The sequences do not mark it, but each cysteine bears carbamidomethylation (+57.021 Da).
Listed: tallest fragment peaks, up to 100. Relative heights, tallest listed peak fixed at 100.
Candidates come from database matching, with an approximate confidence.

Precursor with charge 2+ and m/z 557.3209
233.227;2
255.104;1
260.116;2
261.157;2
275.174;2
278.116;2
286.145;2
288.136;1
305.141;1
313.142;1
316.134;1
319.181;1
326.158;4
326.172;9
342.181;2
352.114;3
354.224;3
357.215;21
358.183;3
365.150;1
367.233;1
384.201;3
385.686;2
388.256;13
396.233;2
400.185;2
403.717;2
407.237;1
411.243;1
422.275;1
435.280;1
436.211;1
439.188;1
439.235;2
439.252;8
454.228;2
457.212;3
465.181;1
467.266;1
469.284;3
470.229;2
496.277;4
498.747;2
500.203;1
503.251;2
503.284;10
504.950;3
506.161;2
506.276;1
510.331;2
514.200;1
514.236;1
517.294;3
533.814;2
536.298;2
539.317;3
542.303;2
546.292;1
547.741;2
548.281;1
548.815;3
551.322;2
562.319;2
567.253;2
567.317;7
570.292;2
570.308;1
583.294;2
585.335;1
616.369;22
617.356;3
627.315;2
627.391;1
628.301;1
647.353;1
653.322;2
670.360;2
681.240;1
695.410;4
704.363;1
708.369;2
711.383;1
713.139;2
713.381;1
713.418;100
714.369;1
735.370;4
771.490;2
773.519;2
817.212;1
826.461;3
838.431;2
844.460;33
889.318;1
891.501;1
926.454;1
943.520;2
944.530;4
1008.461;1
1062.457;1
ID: GLVMPLDLGAK (secure)
PTMs: none | Elemental formula: C50H88N12O14S | Theoretical neutral mass: 1112.6264 Da | Matched intensity: 63% | Cleavages seen: 7 of 10 | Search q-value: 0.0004 | Observed mass: 1112.627 Da | Residues whose order the peaks leave open: G1-L2, G9-K11
Interpreted peaks: 275.17 = y3; 388.26 = y4; 503.28 = y5; 616.37 = y6; 713.42 = y7; 357.22 = y7^2+; 844.46 = y8; 943.52 = y9; 695.41 = y7-H2O; 826.46 = y8-H2O; 708.37 = b7-H2O; 548.82 = parent-NH3^2+; 326.17 = int PLD; 439.25 = int PLDL; 457.21 = int MPLD; 496.28 = int PLDLG; 567.32 = int PLDLGA

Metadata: The protein sample was treated with trypsin for digestion. Source instrument: timsTOF Pro.